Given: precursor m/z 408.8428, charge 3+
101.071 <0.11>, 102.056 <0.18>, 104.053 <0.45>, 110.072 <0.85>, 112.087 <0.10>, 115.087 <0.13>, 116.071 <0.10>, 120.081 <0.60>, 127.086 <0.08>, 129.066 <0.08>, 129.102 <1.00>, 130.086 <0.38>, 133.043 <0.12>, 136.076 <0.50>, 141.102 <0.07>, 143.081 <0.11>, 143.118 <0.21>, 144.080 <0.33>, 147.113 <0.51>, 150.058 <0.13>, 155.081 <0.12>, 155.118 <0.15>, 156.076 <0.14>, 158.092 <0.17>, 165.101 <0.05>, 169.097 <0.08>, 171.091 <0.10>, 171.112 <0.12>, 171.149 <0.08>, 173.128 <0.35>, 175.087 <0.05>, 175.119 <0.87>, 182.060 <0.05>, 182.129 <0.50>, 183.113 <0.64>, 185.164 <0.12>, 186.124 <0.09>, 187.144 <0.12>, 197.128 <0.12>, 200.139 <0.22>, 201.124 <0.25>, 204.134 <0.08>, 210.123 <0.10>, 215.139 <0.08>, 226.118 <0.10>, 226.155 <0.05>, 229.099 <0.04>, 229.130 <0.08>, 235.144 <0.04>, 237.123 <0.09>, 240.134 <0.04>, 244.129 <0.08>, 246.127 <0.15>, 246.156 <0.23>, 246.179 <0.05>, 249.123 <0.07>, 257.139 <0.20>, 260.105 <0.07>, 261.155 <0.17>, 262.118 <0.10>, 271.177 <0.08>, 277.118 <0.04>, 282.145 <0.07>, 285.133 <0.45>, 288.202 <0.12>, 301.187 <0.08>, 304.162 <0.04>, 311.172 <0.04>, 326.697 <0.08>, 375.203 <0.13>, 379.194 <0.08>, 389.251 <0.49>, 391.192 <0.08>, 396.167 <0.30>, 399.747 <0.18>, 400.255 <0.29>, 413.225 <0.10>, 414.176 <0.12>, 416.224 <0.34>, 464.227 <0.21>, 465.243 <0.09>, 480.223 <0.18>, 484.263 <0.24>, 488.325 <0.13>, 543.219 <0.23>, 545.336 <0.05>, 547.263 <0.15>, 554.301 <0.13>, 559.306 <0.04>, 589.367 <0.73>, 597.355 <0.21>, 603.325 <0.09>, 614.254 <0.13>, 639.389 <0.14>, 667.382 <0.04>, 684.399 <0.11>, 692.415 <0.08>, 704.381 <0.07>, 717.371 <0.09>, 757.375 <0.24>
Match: HFEEAM[+15.9949]SMAR
Confidence: 75%
Lower-ranked matches: HFEEAMSM[+15.9949]AR - 25%
Localization is not certain.
Taxon: Neurospora crassa | Neutral mass: 1223.507 Da
Fragment ions for the leading candidate: {"imm E": 102.056, "imm M": 104.053, "imm H": 110.072, "imm R-NH3": 112.087, "imm F": 120.081, "y1-NH3": 158.092, "y1": 175.119, "y2-NH3": 229.130, "y2": 246.156, "a2": 257.139, "b2": 285.133, "b3-H2O": 396.167, "b3": 414.176, "y4": 464.227, "b4": 543.219, "y5-CH4SO": 547.263, "b5": 614.254}

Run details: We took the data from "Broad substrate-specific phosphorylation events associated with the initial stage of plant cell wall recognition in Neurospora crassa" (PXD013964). The analysed material came from Neurospora crassa. The sample: strain: FGSC 2489; genotype: wild type; medium: Vogel's salts, pre-grown on 2% sucrose; treatment: glucomannodextrins; dose: 2 mM; time: 2 minute. Proteins were digested with trypsin. The instrument used was Q Exactive.